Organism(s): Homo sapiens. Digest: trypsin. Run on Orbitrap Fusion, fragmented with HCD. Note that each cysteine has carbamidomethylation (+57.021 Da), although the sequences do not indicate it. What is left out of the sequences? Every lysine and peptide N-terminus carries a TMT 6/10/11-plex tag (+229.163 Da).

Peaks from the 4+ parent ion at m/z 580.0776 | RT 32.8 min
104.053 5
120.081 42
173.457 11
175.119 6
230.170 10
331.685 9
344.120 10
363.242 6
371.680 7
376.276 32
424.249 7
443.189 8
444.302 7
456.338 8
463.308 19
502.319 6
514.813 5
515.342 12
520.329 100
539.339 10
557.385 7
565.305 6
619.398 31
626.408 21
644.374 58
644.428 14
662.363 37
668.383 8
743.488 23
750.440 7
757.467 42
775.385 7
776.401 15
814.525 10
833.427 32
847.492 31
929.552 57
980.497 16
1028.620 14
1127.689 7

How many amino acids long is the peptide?
Residue count: 18.

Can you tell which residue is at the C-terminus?
K (lysine).

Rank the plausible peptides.
#1 LITSVADVVNNDPMVGSK	99%

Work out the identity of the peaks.
  520.33 y_3
  929.55 b_7
  376.28 y_1
  847.49 y_6
  619.40 y_4
  743.49 b_5
  626.41 b_4-H2O
  463.31 y_2
  1028.62 b_8
  344.12 int(NND)
  230.17 intact tag
  814.53 b_6
  443.19 int(VNND)
  456.34 b_2
  557.39 b_3
  750.44 y_5
  1127.69 b_9
  424.25 y_6++
  502.32 y_3-H2O
  104.05 immonium M
Looks chimeric with: TIAEIFGNPNYLR (3+), giving y_1 175.12, b_2 444.30, b_3 515.34, y_5 662.36, b_5 757.47, y_6 776.40, y_7 833.43, y_8 980.50